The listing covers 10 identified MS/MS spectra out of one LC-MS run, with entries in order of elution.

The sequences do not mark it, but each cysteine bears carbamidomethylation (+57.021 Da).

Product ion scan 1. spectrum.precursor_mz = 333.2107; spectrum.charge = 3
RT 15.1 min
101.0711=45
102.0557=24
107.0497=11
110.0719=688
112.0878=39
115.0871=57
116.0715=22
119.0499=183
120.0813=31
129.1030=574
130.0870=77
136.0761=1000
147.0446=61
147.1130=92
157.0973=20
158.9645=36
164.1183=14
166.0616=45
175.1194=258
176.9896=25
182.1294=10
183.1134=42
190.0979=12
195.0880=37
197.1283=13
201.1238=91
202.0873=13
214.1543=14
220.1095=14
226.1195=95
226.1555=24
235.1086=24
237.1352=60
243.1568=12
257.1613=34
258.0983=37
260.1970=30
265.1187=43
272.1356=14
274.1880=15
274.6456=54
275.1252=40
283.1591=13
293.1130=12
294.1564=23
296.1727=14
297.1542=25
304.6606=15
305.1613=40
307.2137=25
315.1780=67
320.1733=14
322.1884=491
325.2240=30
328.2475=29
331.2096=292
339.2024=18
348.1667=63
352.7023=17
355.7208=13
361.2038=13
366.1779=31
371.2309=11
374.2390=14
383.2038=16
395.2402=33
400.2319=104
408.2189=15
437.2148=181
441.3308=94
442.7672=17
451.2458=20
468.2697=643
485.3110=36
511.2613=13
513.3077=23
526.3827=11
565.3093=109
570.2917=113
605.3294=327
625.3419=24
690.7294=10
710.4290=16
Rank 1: LKRDPQIK
Posterior probability: 0.90
Peak identities: Q immonium (101.0711); R-NH3 immonium (112.0878); y1-H2O (129.1030); y1-NH3 (130.0870); y1 (147.1130); y4^2 (243.1568); b4^2 (257.1613); y2 (260.1970); b6-NH3^2 (361.2038); y3-NH3 (371.2309); y7^2 (442.7672); y4 (485.3110); b4 (513.3077)

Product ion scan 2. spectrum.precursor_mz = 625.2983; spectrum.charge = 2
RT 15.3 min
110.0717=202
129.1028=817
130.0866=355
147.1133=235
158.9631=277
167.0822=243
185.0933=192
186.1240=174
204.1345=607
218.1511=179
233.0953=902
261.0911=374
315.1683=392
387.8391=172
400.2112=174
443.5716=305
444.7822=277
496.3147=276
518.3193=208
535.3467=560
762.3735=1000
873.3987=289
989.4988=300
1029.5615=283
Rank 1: EMVQSEGRDAK
Posterior probability: 0.90
Peak identities: y1-H2O (129.1028); y1-NH3 (130.0866); y1 (147.1133); y2 (218.1511); a2 (233.0953); b2 (261.0911); y3-H2O (315.1683); y7 (762.3735); y8-NH3 (873.3987); y9 (989.4988)

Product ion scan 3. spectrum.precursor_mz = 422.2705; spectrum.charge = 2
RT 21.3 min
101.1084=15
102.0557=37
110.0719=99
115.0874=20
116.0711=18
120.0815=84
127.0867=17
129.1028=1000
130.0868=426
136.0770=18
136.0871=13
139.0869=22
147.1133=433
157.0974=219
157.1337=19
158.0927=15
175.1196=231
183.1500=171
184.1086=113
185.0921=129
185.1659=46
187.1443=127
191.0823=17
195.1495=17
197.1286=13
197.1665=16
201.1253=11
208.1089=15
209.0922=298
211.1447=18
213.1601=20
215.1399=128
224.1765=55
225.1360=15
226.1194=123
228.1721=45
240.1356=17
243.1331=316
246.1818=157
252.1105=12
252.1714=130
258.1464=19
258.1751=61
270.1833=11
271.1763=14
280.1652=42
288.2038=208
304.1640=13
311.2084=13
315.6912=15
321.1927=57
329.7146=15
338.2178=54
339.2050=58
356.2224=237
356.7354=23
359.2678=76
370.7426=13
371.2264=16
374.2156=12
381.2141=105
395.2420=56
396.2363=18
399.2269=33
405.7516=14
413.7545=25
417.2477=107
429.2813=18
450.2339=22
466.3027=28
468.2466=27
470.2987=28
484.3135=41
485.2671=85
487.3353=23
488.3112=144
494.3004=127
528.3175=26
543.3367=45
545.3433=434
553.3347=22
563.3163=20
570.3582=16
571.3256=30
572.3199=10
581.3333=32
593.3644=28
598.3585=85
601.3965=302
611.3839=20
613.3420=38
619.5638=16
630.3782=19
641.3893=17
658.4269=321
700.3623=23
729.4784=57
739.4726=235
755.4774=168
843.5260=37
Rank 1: NKIEIVK
Posterior probability: 0.99
Peak identities: K immonium (101.1084); E immonium (102.0557); y1-H2O (129.1028); y1-NH3 (130.0868); y1 (147.1133); b2-H2O (225.1360); b2-NH3 (226.1194); y2-H2O (228.1721); y2 (246.1818); b3-H2O (338.2178); b3-NH3 (339.2050); b3 (356.2224); y6-NH3^2 (356.7354); y3 (359.2678); precursor-NH3^2 (413.7545); b4-NH3 (468.2466); y4-H2O (470.2987); internal KIEI (484.3135); b4 (485.2671); y4 (488.3112); b5-NH3 (581.3333); b5 (598.3585); y5 (601.3965); y6 (729.4784)
Likely also present: SPIKELR, charge 2, m/z 421.76; its peaks: y1 (175.1196); b2 (185.0921); y2 (288.2038); y3 (417.2477); y4 (545.3433); y5 (658.4269); y6 (755.4774)

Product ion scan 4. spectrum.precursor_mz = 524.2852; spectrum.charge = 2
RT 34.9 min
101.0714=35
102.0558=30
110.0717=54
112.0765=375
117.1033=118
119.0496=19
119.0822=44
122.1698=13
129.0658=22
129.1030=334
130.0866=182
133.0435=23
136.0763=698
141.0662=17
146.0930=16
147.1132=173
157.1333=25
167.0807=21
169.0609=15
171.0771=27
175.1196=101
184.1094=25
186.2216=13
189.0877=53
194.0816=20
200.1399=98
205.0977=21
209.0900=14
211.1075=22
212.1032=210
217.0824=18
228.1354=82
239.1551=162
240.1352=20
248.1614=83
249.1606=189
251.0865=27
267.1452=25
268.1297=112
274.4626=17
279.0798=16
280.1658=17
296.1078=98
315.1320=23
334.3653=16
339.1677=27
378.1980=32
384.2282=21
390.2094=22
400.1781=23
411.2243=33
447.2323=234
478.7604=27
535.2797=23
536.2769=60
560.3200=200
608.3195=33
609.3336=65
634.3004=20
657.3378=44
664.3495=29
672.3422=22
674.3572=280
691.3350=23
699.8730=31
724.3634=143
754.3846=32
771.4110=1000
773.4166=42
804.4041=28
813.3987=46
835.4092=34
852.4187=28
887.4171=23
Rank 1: LYPNIGNTR
Posterior probability: 0.99
Peak identities: Y immonium (136.0763); y1 (175.1196); internal PN-CO (184.1094); internal NI-CO (200.1399); internal PN (212.1032); internal NI (228.1354); a2 (249.1606); y3 (390.2094); y4 (447.2323); y5 (560.3200); y6-NH3 (657.3378); y6 (674.3572); b7-H2O (754.3846); y7 (771.4110)

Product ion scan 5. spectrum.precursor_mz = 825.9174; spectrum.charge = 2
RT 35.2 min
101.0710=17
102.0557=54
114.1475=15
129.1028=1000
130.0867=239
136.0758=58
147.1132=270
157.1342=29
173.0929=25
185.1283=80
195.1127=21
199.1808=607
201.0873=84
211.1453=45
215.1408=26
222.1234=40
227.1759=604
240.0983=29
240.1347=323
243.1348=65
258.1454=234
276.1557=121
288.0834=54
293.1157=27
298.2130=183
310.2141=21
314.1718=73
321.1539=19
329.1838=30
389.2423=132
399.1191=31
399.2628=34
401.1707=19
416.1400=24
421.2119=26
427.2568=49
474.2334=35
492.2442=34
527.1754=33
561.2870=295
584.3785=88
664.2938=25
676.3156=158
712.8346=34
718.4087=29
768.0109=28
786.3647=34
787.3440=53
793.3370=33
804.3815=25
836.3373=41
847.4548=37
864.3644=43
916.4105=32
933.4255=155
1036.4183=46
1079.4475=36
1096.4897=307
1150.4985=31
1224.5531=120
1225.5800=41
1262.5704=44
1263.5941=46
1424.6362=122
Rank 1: LLAEKYEQDGDLEK
Posterior probability: 0.99
Peak identities: Q immonium (101.0710); E immonium (102.0557); y1-H2O (129.1028); y1-NH3 (130.0867); Y immonium (136.0758); y1 (147.1132); internal LA-CO (157.1342); internal AE-CO (173.0929); internal LA (185.1283); a2 (199.1808); internal AE (201.0873); internal LE-CO (215.1408); b2 (227.1759); internal LE (243.1348); y2-H2O (258.1454); y2 (276.1557); internal DGD (288.0834); internal YE (293.1157); b3 (298.2130); internal LAE (314.1718); internal AEK (329.1838); y3 (389.2423); a4 (399.2628); internal DGDL (401.1707); internal QDGD (416.1400); internal EKY (421.2119); b4 (427.2568); internal AEKY (492.2442); y5 (561.2870); y6 (676.3156); y12^2 (712.8346); b6 (718.4087); y7-H2O (786.3647); y7-NH3 (787.3440); y7 (804.3815); b7 (847.4548); y8 (933.4255); y9-NH3 (1079.4475); y9 (1096.4897); y10 (1224.5531); b11 (1262.5704); y12 (1424.6362)

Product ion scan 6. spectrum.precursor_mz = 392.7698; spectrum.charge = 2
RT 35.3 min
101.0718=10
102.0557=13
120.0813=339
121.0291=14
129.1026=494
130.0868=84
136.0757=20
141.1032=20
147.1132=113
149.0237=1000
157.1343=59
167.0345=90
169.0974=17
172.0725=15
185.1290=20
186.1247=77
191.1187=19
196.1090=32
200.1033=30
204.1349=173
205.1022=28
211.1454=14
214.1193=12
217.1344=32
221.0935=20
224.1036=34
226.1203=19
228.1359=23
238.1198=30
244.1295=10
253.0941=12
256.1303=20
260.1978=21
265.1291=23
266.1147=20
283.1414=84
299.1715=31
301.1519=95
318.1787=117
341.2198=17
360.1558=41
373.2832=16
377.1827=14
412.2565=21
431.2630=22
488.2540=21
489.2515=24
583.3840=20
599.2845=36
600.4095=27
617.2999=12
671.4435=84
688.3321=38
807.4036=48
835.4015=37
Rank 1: LAQVLIK
Posterior probability: 0.90
Peak identities: Q immonium (101.0718); y1-H2O (129.1026); y1-NH3 (130.0868); y1 (147.1132); a2 (157.1343); b2 (185.1290); y2 (260.1978); y3 (373.2832); b4 (412.2565); y5-NH3 (583.3840); y5 (600.4095); y6 (671.4435)

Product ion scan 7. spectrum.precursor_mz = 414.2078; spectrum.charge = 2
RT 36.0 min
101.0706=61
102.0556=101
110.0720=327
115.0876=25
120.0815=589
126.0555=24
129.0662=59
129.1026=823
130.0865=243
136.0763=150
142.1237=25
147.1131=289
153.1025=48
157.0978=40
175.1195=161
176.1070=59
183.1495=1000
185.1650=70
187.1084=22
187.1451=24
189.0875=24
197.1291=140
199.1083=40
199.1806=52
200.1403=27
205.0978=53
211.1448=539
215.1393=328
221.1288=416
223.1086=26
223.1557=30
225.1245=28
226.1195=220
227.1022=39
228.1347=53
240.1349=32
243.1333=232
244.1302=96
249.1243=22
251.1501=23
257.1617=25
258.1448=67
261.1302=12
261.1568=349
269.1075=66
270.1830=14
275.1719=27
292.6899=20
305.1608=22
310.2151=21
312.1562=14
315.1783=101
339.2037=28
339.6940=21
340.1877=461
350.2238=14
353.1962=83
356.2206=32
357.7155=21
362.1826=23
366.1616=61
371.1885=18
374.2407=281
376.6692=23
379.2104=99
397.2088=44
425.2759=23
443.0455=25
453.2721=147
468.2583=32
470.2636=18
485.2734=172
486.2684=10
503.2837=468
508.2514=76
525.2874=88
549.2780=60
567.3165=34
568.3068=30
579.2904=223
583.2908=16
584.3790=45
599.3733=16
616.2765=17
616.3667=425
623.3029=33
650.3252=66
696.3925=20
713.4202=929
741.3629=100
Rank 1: TFAEGFR
Posterior probability: 0.90
Peak identities: E immonium (102.0556); F immonium (120.0815); y1 (175.1195); a2 (221.1288); b2 (249.1243); y2-NH3 (305.1608); y3-NH3 (362.1826); y3 (379.2104); y4 (508.2514); y5 (579.2904)

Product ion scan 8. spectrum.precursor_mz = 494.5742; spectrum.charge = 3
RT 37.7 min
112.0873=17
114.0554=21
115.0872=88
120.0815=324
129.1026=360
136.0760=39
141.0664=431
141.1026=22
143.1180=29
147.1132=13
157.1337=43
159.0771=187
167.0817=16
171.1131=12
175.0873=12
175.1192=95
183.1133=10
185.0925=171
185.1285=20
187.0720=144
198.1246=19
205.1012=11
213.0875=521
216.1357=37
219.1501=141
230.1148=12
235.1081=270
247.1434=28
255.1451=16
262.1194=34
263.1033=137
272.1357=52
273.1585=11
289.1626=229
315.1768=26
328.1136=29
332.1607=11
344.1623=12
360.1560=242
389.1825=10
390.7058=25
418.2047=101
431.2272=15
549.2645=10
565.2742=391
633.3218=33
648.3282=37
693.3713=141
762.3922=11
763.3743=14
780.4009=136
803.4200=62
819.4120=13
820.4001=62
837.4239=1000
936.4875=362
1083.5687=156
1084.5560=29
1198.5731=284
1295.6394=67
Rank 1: ADPDFVGSKFENR
Posterior probability: 0.99
Peak identities: R-NH3 immonium (112.0873); F immonium (120.0815); a2 (159.0771); y1 (175.1192); internal DP-CO (185.0925); b2 (187.0720); internal SK-H2O (198.1246); internal DP (213.0875); internal SK (216.1357); internal FV-CO (219.1501); internal DF-CO (235.1081); internal FV (247.1434); internal GSK-H2O (255.1451); internal DF (263.1033); y2-NH3 (272.1357); internal GSK (273.1585); y2 (289.1626); internal DPD (328.1136); internal PDF (360.1560); y6^2 (390.7058); y3 (418.2047); y4 (565.2742); y11^2 (648.3282); y5 (693.3713); y6-H2O (762.3922); y6-NH3 (763.3743); y6 (780.4009); y7-H2O (819.4120); y7-NH3 (820.4001); y7 (837.4239); y8 (936.4875); y9 (1083.5687); y11 (1295.6394)

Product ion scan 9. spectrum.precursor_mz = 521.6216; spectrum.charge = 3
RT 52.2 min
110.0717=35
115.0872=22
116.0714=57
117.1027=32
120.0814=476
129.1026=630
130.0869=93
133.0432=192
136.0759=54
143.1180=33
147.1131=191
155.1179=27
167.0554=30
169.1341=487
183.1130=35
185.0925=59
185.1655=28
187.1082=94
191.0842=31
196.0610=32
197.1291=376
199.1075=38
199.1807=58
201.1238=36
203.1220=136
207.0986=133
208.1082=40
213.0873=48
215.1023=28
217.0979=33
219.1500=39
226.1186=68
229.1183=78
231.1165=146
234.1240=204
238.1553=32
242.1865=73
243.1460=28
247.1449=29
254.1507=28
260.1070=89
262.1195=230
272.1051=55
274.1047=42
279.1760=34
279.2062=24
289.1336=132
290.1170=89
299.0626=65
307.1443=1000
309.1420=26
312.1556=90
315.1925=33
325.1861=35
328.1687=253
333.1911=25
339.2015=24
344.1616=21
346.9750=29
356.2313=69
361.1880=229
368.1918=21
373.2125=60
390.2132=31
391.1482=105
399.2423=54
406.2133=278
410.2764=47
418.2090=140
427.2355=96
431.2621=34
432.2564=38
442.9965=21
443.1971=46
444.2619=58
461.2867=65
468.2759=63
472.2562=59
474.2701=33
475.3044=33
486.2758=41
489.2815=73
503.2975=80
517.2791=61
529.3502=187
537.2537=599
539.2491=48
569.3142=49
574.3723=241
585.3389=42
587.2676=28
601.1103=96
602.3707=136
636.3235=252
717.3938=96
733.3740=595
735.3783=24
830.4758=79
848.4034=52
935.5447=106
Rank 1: IKNFVLDPVMVCK
Posterior probability: 0.99
Peak identities: F immonium (120.0814); y1-H2O (129.1026); y1-NH3 (130.0869); C(cam) immonium (133.0432); y1 (147.1131); b2 (242.1865); b4-H2O^2 (243.1460); y2-H2O (289.1336); y2-NH3 (290.1170); y2 (307.1443); internal DPV (312.1556); internal PVM (328.1687); b3-NH3 (339.2015); b3 (356.2313); internal NFV (361.1880); internal KNF (390.2132); internal MVC (391.1482); y3 (406.2133); internal PVMV (427.2355); internal DPVM (443.1971); internal NFVL (474.2701); a4 (475.3044); b4-NH3 (486.2758); internal KNFV (489.2815); b4 (503.2975); y4 (537.2537); a5 (574.3723); b5-NH3 (585.3389); internal PVMVC (587.2676); b5 (602.3707); y5 (636.3235); y6 (733.3740); b7 (830.4758); y7 (848.4034)

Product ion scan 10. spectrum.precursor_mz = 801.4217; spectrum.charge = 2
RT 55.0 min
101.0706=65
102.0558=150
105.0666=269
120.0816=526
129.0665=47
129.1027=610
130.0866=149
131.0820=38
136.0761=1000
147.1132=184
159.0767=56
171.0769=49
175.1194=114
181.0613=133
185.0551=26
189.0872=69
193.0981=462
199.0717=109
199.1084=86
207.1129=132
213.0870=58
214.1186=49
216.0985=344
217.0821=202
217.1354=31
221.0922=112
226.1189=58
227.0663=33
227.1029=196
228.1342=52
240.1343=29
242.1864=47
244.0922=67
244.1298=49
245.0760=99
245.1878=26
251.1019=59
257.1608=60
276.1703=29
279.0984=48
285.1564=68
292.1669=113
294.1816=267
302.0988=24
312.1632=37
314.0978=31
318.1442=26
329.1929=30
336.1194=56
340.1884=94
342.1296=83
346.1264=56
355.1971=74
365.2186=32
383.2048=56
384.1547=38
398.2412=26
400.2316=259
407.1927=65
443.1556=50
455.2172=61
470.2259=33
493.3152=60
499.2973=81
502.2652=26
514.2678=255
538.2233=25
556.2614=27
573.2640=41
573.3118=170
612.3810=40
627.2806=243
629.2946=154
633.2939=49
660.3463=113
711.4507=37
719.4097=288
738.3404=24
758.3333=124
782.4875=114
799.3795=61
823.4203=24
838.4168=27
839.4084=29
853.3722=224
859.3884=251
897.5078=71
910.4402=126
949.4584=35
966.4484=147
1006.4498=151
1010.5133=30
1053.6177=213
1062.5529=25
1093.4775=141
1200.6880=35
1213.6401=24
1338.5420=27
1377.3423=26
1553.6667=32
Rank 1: SADQFGVDAVIVPQR
Posterior probability: 0.99
Peak identities: Q immonium (101.0706); F immonium (120.0816); a2 (131.0820); b2 (159.0767); y1 (175.1194); y3-NH3 (383.2048); b4-H2O (384.1547); y3 (400.2316); y4 (499.2973); y5 (612.3810); y6 (711.4507); y7 (782.4875); y8 (897.5078); y10 (1053.6177); y11 (1200.6880)
Likely also present: GYYKDPELTDESFTEDGYFK, charge 3, m/z 802.02; its peaks: y1 (147.1132); b2 (221.0922); y2 (294.1816); y4 (514.2678); b5 (627.2806); y5 (629.2946); y6 (758.3333); b7 (853.3722); y7 (859.3884); y8 (1006.4498); y9 (1093.4775)

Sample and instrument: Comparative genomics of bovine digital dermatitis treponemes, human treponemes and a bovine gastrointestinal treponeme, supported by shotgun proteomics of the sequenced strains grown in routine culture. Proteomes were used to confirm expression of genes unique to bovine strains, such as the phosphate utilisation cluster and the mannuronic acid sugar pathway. The sample: material: cell pellet. The sample was digested using trypsin. Measurements were performed with Q Exactive as the instrument.